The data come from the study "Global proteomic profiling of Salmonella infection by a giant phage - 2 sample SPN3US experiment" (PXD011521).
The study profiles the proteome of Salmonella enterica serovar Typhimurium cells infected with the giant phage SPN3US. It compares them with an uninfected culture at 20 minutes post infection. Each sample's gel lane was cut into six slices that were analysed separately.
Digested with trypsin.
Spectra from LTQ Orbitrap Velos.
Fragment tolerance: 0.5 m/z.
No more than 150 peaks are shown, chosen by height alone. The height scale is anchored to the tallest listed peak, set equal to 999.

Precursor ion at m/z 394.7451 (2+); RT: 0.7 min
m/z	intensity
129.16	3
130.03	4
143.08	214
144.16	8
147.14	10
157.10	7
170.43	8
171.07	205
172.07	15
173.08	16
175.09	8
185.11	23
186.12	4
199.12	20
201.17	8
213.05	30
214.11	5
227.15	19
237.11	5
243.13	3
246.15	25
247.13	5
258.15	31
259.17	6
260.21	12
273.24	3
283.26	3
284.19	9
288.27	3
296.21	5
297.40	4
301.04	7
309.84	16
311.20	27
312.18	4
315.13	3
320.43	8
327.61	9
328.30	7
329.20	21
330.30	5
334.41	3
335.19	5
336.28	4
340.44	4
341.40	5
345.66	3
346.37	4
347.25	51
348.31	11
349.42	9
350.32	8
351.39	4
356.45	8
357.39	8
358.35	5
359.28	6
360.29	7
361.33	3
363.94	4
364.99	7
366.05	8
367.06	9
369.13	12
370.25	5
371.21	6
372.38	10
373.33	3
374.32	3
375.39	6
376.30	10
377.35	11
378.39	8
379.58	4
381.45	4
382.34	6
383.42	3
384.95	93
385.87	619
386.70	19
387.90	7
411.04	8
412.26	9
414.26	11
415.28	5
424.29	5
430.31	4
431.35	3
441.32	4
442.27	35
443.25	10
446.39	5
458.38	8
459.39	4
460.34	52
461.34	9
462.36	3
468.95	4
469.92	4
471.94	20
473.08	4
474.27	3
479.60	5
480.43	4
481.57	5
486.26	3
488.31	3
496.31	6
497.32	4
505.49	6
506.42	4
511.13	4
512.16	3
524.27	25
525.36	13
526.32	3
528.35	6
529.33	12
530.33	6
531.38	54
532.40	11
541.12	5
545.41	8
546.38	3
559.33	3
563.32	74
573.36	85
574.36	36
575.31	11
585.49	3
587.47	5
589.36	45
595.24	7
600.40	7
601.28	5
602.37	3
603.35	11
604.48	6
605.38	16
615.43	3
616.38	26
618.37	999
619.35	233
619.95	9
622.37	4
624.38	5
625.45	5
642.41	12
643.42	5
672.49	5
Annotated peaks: 347.25 (y3); 460.34 (y4); 531.38 (y5); 618.37 (y6); 171.07 (b2); 258.15 (b3); 311.20 (b4-H2O); 143.08 (a2); 385.87 (precursor-H2O^2); 461.34 (y4 M+1); 532.40 (y5 M+1); 619.35 (y6 M+1)
ID: GISALSLK (almost certain, 99%)
Modifications: none
Elemental formula: C35H65N9O11
Monoisotopic mass: 787.4804 Da
Precursor mass error: -6.0 ppm
Matched intensity: 65%
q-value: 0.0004
Neutral mass: 787.476 Da
Order taken from the database: G1-I2, S6-K8